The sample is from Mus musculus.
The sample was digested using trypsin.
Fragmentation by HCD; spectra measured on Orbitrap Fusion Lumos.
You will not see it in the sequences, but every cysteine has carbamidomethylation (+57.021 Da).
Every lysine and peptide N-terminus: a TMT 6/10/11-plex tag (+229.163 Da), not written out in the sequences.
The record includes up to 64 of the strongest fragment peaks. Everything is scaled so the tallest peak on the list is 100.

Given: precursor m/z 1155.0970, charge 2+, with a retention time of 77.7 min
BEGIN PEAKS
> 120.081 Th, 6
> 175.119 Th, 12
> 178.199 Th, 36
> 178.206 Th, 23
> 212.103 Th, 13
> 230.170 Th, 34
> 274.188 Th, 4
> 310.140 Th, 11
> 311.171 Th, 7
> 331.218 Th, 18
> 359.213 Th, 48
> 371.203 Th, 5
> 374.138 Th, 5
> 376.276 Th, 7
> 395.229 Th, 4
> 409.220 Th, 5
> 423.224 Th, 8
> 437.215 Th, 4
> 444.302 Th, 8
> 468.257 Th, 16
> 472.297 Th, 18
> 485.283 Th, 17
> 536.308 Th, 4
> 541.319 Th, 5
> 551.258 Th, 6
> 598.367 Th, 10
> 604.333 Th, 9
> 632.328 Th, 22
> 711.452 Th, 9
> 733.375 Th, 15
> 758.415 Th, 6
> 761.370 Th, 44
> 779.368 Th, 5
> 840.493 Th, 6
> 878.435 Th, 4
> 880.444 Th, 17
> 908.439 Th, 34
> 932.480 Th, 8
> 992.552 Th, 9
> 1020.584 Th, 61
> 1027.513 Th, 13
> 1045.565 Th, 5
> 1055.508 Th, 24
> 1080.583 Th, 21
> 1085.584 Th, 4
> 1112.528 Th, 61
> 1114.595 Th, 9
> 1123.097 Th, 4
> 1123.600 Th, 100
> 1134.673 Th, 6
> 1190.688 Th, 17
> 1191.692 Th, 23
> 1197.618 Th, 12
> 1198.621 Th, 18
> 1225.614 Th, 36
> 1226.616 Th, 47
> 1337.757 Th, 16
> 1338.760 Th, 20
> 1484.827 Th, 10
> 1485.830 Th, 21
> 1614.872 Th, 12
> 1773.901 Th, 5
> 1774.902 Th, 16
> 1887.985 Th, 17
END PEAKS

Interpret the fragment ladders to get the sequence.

Precursor at m/z 1155.0970 and 2+, hence neutral mass 2308.179 Da.

y series, reading in from the C-terminus, initial value water plus a proton (19.018):
y1 175.119: +156.101 = R
y2 274.188: +99.069 = V
y4 485.283: +211.095 = a gap (could be N + P, in either order)
y5 598.367: +113.084 = L/I
y6 711.452: +113.085 = L/I
y7 840.493: +129.041 = E
From the final y ion to the full peptide (MH+): 1468.69 = a gap of unknown composition

The b-ion series, read from the N-terminus, with a start of 1.007 (one proton):
b1 359.213: +358.206 = E with the terminal +229.16
b2 472.297: +113.084 = L/I
b3 632.328: +160.031 = C(+57.02)
b4 761.370: +129.042 = E
b5 908.439: +147.069 = F
b6 1055.508: +147.069 = F
b7 1112.528: +57.020 = G
b8 1225.614: +113.086 = L/I

Between the cleavages of b 1225.614 and y 840.493, by the precursor mass: 244.09 = a gap (could be D + E, or M(+15.99) + P, in either order)

Reading, N- to C-terminus: ELCEFFGL[244.09 Da]ELL[211.095 Da]VR (unresolved stretches are given as masses). Each L may be isoleucine.

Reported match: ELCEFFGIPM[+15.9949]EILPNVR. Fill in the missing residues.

244.09 = PM[+15.9949] (calculated 244.088)
211.095 = PN (calculated 211.096)
Peptide mass: 2308.180 Da (calculated).

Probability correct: 99%
Ion assignments: 120.081 (immonium F), 175.119 (y1), 230.170 (cleaved tag), 274.188 (y2), 311.171 (internal PNV), 331.218 (a1), 359.213 (b1), 371.203 (y3-NH3), 374.138 (internal PM[+15.9949]E), 444.302 (a2), 468.257 (y4-NH3), 472.297 (b2), 485.283 (y4), 598.367 (y5), 604.333 (a3), 632.328 (b3), 711.452 (y6), 733.375 (a4), 761.370 (b4), 840.493 (y7), 880.444 (a5), 908.439 (b5), 1020.584 (y9-CH4SO), 1027.513 (a6), 1055.508 (b6), 1112.528 (b7), 1123.097 (prec-CH4SO++), 1190.688 (y11-CH4SO), 1191.692 (y11-CH4SO M+1), 1197.618 (a8), 1225.614 (b8), 1226.616 (b8 M+1), 1337.757 (y12-CH4SO), 1338.760 (y12-CH4SO M+1), 1484.827 (y13-CH4SO), 1773.901 (y15-CH4SO)